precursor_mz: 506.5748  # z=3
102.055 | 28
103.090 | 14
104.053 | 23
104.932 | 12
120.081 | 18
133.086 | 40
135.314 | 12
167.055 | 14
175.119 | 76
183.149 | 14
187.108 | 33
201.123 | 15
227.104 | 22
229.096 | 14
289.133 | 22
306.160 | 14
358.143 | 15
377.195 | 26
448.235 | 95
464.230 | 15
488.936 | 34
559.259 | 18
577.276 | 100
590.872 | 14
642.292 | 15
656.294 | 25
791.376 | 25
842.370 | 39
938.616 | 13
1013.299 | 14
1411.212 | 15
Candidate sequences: unknown
Precursor neutral mass: 1516.703 Da

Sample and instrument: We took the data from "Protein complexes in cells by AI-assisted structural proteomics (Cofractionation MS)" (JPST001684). Origin (species): Bacillus subtilis subsp. subtilis str. 168. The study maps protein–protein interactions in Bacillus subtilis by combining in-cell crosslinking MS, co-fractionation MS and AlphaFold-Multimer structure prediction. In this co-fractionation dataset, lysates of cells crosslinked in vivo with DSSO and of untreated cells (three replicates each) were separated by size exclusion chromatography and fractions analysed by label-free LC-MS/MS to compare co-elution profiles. The sample: strain: 168. Proteins were digested with trypsin. Data acquired on Q Exactive.